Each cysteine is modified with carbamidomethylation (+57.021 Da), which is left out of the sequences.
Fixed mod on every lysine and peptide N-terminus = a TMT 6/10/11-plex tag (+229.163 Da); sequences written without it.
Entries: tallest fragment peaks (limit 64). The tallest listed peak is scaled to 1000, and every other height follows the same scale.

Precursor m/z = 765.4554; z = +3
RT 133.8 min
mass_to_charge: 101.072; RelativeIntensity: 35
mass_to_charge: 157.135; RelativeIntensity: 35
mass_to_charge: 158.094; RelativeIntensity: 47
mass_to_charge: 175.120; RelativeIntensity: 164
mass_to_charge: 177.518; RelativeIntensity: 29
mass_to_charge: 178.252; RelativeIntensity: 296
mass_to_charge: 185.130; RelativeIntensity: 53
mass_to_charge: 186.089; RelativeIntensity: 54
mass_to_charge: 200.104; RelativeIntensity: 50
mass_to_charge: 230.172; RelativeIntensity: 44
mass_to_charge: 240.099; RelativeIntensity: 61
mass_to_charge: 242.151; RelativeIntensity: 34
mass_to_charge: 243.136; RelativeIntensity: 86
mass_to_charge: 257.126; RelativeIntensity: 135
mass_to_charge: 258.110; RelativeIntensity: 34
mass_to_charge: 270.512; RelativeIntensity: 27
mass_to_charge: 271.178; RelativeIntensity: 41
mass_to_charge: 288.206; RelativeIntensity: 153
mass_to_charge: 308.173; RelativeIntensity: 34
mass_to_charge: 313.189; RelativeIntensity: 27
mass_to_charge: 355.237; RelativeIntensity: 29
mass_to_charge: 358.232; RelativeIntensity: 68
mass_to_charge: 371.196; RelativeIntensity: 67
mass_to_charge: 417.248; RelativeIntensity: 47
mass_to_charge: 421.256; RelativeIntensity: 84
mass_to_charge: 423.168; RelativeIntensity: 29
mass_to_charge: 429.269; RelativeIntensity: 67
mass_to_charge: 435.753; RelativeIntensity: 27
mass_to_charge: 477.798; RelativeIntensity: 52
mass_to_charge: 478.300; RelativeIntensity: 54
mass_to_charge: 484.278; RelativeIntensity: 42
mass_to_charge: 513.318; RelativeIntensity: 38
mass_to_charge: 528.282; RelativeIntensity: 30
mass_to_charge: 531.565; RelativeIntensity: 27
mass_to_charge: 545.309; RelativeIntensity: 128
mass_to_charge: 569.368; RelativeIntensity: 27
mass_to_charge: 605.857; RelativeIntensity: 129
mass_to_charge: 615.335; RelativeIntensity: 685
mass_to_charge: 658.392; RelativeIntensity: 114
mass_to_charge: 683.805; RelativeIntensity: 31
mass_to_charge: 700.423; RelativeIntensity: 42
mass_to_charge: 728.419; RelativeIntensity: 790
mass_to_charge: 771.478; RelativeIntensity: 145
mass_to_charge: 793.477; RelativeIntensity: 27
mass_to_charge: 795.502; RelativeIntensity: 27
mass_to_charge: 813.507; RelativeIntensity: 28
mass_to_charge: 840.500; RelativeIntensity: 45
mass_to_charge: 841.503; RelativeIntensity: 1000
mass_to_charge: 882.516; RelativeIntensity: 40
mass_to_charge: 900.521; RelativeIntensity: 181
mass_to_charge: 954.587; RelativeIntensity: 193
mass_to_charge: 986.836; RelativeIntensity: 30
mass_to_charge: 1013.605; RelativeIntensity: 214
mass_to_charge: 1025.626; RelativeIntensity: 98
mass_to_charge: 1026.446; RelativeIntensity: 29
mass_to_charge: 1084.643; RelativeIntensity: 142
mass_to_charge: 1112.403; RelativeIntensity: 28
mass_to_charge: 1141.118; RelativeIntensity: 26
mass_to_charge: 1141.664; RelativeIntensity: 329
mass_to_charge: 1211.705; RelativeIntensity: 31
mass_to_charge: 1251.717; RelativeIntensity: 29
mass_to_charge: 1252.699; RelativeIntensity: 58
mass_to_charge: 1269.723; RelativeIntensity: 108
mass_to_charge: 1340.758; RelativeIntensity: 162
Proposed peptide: QAADLLIAQGALEILQEIR 99%
PTMs: only the fixed ones
Monoisotopic mass: 2293.3208 Da
Mass error: +10.2 ppm
Matched intensity: 84%
Bonds covered: 17 of 18
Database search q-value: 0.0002
Protein: Porphobilinogen deaminase (hemC, B8G2M2)
Protein positions: 285-303
Organism: Desulfitobacterium hafniense
Residues the ladder does not order: A3-D4
Identified fragments:
ion	m/z
y1	175.120
y2	288.206
y3	417.248
y4	545.309
y5	658.392
y6	771.478
y7	900.521
y8	1013.605
y9	1084.643
y10	1141.664
y11	1269.723
y12	1340.758
b1	358.232
b2	429.269
b4	615.335
b5	728.419
b6	841.503
b7	954.587
b8	1025.626
y1-17	158.094
y2-17	271.178
y4-17	528.282
y7-18	882.516
y11-18	1251.717
y11-17	1252.699
a5	700.423
a6	813.507
IA-28 internal	157.135
IA internal	185.130
QG internal	186.089
AQ internal	200.104
QE-18 internal	240.099
LQ internal	242.151
LE internal	243.136
AQG internal	257.126
QE internal	258.110
IAQ internal	313.189
ILQ internal	355.237
LQE internal	371.196
EILQ internal	484.278
imm Q	101.072
whole tag	230.172

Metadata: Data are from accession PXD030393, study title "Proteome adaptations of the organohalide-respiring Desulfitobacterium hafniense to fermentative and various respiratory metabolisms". Biological source: Desulfitobacterium hafniense DCB-2. Conditions of this sample: strain: DCB-2; material: cells; extract: OFF-Gel peptide fraction; fraction: 01. The digest was prepared with trypsin. These are HCD spectra acquired on Orbitrap Fusion Lumos.